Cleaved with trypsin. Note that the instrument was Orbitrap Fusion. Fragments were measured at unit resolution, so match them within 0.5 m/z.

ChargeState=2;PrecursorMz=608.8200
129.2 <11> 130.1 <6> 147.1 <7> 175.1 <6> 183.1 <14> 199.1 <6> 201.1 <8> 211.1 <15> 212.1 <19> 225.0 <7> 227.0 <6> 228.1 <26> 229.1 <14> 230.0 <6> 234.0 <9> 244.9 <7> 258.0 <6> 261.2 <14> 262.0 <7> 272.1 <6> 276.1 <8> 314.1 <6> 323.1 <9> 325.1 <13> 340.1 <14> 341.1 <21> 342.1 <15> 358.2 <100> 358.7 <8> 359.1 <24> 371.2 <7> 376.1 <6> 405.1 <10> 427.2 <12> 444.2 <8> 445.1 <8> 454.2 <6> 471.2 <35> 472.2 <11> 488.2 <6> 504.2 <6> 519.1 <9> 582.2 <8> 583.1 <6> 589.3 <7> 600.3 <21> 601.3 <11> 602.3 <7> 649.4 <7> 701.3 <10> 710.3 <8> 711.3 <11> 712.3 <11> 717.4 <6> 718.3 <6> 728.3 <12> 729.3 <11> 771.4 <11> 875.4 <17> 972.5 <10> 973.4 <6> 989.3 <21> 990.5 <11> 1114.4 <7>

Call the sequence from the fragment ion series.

The neutral mass calculated from the precursor m/z 608.8200 and charge 2+ is 1215.625 Da.

y series read C-terminus first; origin at water plus a proton (19.018):
y1 147.1: +128.1 = K/Q
y2 261.2: +114.1 = N
y3 358.2: +97.0 = P
y4 471.2: +113.0 = L/I
y6 728.3: +257.1 = maybe A + W, or C(+57.02) + P, or E + K/Q, or R + T; order not shown
y7 875.4: +147.1 = F
y8 989.3: +113.9 = N
Step from the final y ion to the whole peptide (MH+): 227.3 = maybe A + R, or K/Q + V, or L/I + N; order not shown

b series, read from the N-terminus, starting from a proton (1.007):
b2 228.1: +227.1 = maybe A + R, or K/Q + V, or L/I + N; order not shown
b3 342.1: +114.0 = N

Together the steps give {227.1}NF{257.1}LPN(K/Q), with each open stretch written as its mass. Each L may be isoleucine.

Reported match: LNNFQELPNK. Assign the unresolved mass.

LN accounts for the 227.1 gap (calc. 227.127).
QE accounts for the 257.1 gap (calc. 257.101).
The whole peptide comes to 1215.625 Da, against 1215.625 measured.

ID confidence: confident, 99%
What each peak is: 147.1 = y1, 211.1 = b2-NH3, 228.1 = b2, 261.2 = y2, 314.1 = a3, 325.1 = b3-NH3, 340.1 = y3-H2O, 341.1 = y3-NH3, 342.1 = b3, 358.2 = y3, 454.2 = y4-NH3, 471.2 = y4, 582.2 = y5-H2O, 589.3 = a5, 710.3 = y6-H2O, 711.3 = y6-NH3, 718.3 = a6, 728.3 = y6, 875.4 = y7, 972.5 = y8-NH3, 973.4 = y8-NH3 isotope, 989.3 = y8, 990.5 = y8 isotope